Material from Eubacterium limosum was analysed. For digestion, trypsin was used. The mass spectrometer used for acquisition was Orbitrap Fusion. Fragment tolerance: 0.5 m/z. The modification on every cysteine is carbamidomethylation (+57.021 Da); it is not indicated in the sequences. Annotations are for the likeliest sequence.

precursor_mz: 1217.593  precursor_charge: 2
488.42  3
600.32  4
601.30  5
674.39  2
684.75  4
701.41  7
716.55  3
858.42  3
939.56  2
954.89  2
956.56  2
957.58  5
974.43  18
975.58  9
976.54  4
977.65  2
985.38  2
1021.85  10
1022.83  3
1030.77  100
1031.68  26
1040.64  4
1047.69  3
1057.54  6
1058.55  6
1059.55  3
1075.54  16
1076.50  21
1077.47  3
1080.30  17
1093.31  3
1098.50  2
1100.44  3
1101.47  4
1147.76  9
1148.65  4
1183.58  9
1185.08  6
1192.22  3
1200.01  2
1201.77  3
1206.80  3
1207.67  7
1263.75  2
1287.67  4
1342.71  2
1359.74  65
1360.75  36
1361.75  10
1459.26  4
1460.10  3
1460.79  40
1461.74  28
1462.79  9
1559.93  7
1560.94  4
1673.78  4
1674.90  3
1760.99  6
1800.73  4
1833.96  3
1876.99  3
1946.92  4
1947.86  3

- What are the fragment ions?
  488.42 y_4; 601.30 y_5 +I; 716.55 y_6 +D; 1076.50 y_9 +TMQ; 1147.76 y_10 +A; 1359.74 y_12 +PD; 1460.79 y_13 +T; 1559.93 y_14 +V; 1673.78 y_15 +N; 1760.99 y_16 +S; 1030.77 y_19(2+) +PSD; 1080.30 y_20(2+) +V; 674.39 b_7; 974.43 b_10 +SNV; 1075.54 b_11 +T; 1287.67 b_13 +PD; 1833.96 b_18; 1946.92 b_19 +I; 1342.71 y_12-NH3; 1021.85 y_19-H2O(2+); 858.42 b_9-NH3; 956.56 b_10-H2O; 1057.54 b_11-H2O; 1077.47 y_9 13C; 1148.65 y_10 13C; 1360.75 y_12 13C; 1461.74 y_13 13C; 1560.94 y_14 13C; 1674.90 y_15 13C; 1947.86 b_19 13C

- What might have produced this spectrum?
  AGFVPSDSNVTPDATMQDILDLK
Probability: 99%
Other contenders: none found

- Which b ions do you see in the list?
  b7, b10, b11, b13, b18 and b19.

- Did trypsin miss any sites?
  No missed cleavages.

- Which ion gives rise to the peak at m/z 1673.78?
  m/z 1673.78, ion y_15, the last 15 residues (NVTPDATMQDILDLK), charge 1+.